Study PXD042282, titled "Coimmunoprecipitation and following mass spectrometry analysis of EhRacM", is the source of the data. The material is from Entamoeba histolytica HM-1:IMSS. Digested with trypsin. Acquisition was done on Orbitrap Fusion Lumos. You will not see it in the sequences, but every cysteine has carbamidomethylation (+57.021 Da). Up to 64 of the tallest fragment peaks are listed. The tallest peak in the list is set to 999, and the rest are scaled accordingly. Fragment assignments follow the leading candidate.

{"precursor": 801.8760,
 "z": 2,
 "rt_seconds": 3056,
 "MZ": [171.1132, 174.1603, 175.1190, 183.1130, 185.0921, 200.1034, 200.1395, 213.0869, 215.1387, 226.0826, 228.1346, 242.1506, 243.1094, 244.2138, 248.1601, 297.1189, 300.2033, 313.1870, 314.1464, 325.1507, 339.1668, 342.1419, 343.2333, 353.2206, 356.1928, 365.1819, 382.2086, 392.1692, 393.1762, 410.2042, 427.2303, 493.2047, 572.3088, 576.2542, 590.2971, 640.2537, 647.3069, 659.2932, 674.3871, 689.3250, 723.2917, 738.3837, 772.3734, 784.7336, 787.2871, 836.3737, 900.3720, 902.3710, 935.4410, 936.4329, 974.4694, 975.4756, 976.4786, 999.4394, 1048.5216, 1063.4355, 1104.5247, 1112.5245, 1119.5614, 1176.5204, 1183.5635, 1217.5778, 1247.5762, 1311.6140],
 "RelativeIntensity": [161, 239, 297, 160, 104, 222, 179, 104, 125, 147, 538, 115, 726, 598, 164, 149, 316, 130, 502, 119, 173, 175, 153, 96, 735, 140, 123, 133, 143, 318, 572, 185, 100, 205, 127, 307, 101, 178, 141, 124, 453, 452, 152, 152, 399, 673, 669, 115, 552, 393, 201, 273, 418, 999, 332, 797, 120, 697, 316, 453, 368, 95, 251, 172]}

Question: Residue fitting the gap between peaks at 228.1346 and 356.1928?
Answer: Observed difference: 128.0582. Matching residue: glutamine (Q). Residue mass: 128.0586.

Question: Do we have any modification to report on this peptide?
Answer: Yes, this peptide has oxidation on M8 and oxidation on M10.

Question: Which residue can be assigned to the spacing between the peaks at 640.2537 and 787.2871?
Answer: It works out to 147.0334, which fits methionine (M) with oxidation (residue mass 147.0354).

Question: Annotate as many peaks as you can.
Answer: 175.1190 is y1, 392.1692 is y3, 640.2537 is y5, 787.2871 is y6, 900.3720 is y7, 1063.4355 is y8, 1176.5204 is y9, 228.1346 is b2, 356.1928 is b3, 427.2303 is b4, 576.2542 is y5-CH4SO, 723.2917 is y6-CH4SO, 836.3737 is y7-CH4SO, 999.4394 is y8-CH4SO, 1112.5245 is y9-CH4SO, 1183.5635 is y10-CH4SO, 1311.6140 is y11-CH4SO, 339.1668 is b3-NH3, 410.2042 is b4-NH3, 200.1395 is a2, 313.1870 is int. QAL, 314.1464 is int. NQA

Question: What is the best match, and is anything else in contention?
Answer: INQALYLM(+15.99)TM(+15.99)GCR
Probability correct: 99%
Lower-ranked matches: none found

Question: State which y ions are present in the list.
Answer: y1, y3, y5, y6, y7, y8 and y9.

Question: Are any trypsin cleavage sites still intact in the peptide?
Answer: No missed cleavages.